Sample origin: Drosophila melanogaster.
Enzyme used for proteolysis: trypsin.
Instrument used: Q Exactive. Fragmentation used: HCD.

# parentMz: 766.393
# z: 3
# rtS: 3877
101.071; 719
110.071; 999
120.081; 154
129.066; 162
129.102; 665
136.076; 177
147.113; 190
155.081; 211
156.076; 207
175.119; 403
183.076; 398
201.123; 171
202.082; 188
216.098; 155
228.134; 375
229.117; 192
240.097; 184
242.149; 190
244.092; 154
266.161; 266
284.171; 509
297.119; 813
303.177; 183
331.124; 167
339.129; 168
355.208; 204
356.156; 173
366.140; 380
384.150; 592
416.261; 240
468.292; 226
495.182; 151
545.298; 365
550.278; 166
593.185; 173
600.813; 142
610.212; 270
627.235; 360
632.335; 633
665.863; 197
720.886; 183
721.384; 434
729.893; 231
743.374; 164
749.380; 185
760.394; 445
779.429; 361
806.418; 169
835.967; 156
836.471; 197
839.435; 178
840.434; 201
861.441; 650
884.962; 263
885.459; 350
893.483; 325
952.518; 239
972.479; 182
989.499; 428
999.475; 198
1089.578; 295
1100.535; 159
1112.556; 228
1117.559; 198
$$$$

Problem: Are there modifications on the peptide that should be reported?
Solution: Yes, this peptide carries cyclisation to pyroglutamate on the N-terminus.

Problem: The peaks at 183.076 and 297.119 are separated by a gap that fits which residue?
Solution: Difference 114.043, in line with asparagine (N) (residue mass 114.043).

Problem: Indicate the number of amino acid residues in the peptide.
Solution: The peptide has 20 residues.

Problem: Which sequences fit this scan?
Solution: [Gln->pyro-Glu]-QANSQDLVQLQHLQQDLAHK, probability 0.99

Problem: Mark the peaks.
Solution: 147.113 is y1, 284.171 is y2, 355.208 is y3, 468.292 is y4, 839.435 is y7, 952.518 is y8, 1089.578 is y9, 545.298 is y9++, 665.863 is y11++, 729.893 is y12++, 779.429 is y13++, 835.967 is y14++, 893.483 is y15++, 183.076 is b2, 297.119 is b3, 384.150 is b4, 627.235 is b6, 129.102 is y1-H2O, 266.161 is y2-H2O, 600.813 is y10-NH3++, 720.886 is y12-H2O++, 721.384 is y12-NH3++, 884.962 is y15-NH3++, 366.140 is b4-H2O, 495.182 is b5-NH3, 610.212 is b6-NH3, 155.081 is a2, 356.156 is a4, 760.394 is prec-H2O+++, 201.123 is int DL-CO, 202.082 is int NS, 216.098 is int SQ, 228.134 is int VQ, 229.117 is int DL, 242.149 is int QL, 244.092 is int QD, 331.124 is int SQD, 101.071 is imm Q, 110.071 is imm H, 836.471 is y14++ 13C, 885.459 is y15-NH3++ 13C

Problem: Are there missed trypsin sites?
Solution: No missed sites.

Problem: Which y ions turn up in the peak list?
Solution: y1, y2, y3, y4, y7, y8, y9, y11, y12, y13, y14 and y15.